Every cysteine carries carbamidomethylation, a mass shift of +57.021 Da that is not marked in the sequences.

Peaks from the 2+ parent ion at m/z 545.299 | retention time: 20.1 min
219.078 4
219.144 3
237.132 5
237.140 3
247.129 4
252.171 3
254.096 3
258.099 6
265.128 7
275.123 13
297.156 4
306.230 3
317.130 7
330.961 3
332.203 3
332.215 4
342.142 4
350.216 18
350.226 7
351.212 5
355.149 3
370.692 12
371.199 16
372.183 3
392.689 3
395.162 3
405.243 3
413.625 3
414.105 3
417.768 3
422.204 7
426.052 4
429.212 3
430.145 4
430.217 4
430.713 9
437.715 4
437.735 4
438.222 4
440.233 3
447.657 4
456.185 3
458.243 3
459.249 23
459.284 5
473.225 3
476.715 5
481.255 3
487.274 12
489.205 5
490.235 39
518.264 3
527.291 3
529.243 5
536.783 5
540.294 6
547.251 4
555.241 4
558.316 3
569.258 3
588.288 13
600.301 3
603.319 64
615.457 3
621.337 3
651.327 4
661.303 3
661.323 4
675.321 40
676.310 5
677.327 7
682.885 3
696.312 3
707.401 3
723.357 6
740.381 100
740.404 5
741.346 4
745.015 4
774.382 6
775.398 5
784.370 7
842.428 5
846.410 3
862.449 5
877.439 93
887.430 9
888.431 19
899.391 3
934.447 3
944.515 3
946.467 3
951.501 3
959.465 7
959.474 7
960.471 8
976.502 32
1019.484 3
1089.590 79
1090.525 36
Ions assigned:
- y4, 490.235
- y5 +L, 603.319
- y6 +H, 740.381
- y6++, 370.692
- y7 +H, 877.439
- y8 +V, 976.502
- b3 +IVH, 350.216
- b4 +H, 487.274
- b8++, 458.243
- y6-NH3, 723.357
- y7-H2O++, 430.217
- y7-NH3++, 430.713
- y8-NH3, 959.474
- b3-H2O, 332.203
- a4, 459.284
- parent-NH3++, 536.783
- parent, 1089.590
- internal VH, 237.132
- internal HH-CO, 247.129
- internal HH, 275.123
- y8-NH3 iso1, 960.471
Best candidate: IVHHLNNSR
ID confidence: 0.99
Modified residues: none
Formula: C46H76N18O13
Calculated mass: 1088.5839 Da
Matched intensity: 54%
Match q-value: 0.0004
Taxon: Caulobacter vibrioides

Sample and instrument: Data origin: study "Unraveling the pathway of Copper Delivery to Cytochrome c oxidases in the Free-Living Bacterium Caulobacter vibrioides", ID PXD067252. Organism of origin: Caulobacter vibrioides NA1000. Sample details: strain: NA1000; material: whole cells. Proteins were digested with trypsin. Mass spectrometer used: timsTOF Pro.